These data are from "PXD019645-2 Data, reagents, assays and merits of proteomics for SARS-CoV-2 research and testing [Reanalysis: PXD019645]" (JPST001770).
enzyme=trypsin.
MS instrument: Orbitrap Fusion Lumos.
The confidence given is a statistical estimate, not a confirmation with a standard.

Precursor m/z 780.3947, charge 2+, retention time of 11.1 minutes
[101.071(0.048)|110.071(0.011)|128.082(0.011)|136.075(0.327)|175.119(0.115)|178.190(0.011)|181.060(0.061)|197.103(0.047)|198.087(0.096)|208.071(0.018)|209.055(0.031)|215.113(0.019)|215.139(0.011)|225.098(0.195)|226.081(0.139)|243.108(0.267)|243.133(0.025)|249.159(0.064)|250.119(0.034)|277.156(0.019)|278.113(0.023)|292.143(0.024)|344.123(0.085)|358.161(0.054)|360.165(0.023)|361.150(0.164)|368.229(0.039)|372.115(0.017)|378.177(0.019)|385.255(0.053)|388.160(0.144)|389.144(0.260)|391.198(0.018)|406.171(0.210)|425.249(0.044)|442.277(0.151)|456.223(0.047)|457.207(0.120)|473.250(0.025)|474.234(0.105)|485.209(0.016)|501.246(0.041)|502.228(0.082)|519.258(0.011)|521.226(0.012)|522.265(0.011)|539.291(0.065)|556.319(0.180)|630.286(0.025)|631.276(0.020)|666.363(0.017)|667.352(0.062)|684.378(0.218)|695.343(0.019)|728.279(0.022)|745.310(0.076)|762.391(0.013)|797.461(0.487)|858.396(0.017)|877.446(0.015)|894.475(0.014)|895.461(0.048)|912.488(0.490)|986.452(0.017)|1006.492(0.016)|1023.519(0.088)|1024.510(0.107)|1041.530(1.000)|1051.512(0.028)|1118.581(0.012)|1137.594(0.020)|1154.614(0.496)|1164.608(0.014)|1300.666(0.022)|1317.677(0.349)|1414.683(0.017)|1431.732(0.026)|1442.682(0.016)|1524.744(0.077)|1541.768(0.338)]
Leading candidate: QNYIEDLQNGPIR
Match probability: 0.99
Elemental formula: C67H106N20O23 | Calculated mass: 1558.7740 Da | Backbone bonds with an ion: 11 of 12 | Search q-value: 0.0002 | Residues the ladder does not order: P11-I12
Ions assigned: a(1) = 101.071, immonium Y = 136.075, y(1) = 175.119, a(2) = 215.113, int IE-28 = 215.139, b(2)-18 = 225.098, b(2)-17 = 226.081, b(2) = 243.108, int IE = 243.133, int YI-28 = 249.159, int NY-28 = 250.119, int YI = 277.156, int NY = 278.113, int IED = 358.161, y(3)-17 = 368.229, a(3) = 378.177, y(3) = 385.255, b(3)-18 = 388.160, b(3)-17 = 389.144, int NYI = 391.198, b(3) = 406.171, y(4)-17 = 425.249, y(4) = 442.277, b(4)-18 = 501.246, b(4)-17 = 502.228, b(4) = 519.258, int YIED = 521.226, y(5)-17 = 539.291, y(5) = 556.319, b(5)-18 = 630.286, b(5)-17 = 631.276, y(6)-17 = 667.352, y(6) = 684.378, b(6)-18 = 745.310, y(7) = 797.461, b(7)-18 = 858.396, y(8)-18 = 894.475, y(8)-17 = 895.461, y(8) = 912.488, b(8)-18 = 986.452, y(9)-18 = 1023.519, y(9)-17 = 1024.510, y(9) = 1041.530, y(10)-17 = 1137.594, y(10) = 1154.614, y(11) = 1317.677, y(12)-17 = 1414.683, y(12) = 1431.732